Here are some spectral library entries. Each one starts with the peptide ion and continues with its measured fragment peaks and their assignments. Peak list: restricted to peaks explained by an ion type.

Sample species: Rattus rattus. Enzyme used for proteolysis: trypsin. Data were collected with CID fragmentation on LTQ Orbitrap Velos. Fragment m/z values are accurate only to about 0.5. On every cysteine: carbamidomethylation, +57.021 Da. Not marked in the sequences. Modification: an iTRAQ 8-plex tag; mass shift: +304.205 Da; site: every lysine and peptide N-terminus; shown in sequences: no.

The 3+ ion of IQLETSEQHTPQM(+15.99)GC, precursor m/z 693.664
1. 236.1 : 148 (y(2))
2. 383.2 : 143 (y(3))
3. 418.4 : 77 (b(1))
4. 544.4 : 63 (b(7)-H2O²⁺)
5. 546.4 : 109 (b(2))
6. 608.3 : 261 (y(5))
7. 609.3 : 114 (y(5) iso1)
8. 659.6 : 70 (b(3))
9. 709.3 : 85 (y(6))
10. 736.7 : 551 (b(10)²⁺)
11. 788.6 : 114 (b(4))
12. 789.6 : 39 (b(4) iso1)
13. 840.3 : 121 (b(12)-H2O²⁺)
14. 846.4 : 92 (y(7))
15. 847.5 : 45 (y(7) iso1)
16. 849.2 : 660 (b(12)²⁺)
17. 889.6 : 58 (b(5))
18. 913.8 : 152 (b(13)-H2O²⁺)
19. 922.8 : 999 (b(13)²⁺)
20. 951.2 : 364 (b(14)²⁺)
21. 974.5 : 44 (y(8))
22. 1105.7 : 38 (b(7))
Reliability: near certain

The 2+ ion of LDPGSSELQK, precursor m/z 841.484
1. 418.3 : 128 (b(1))
2. 451.3 : 59 (y(1))
3. 533.3 : 878 (b(2))
4. 534.3 : 126 (b(2) iso1)
5. 562.3 : 41 (y(2)-NH3)
6. 579.5 : 23 (y(2))
7. 692.6 : 35 (y(3))
8. 990.6 : 27 (b(7))
9. 1052.7 : 23 (y(7))
10. 1131.6 : 44 (y(8)-H2O)
11. 1149.7 : 999 (y(8))
12. 1150.7 : 404 (y(8) iso1)
13. 1231.6 : 41 (b(9))
14. 1264.6 : 99 (y(9))
15. 1265.7 : 26 (y(9) iso1)
Reliability: near certain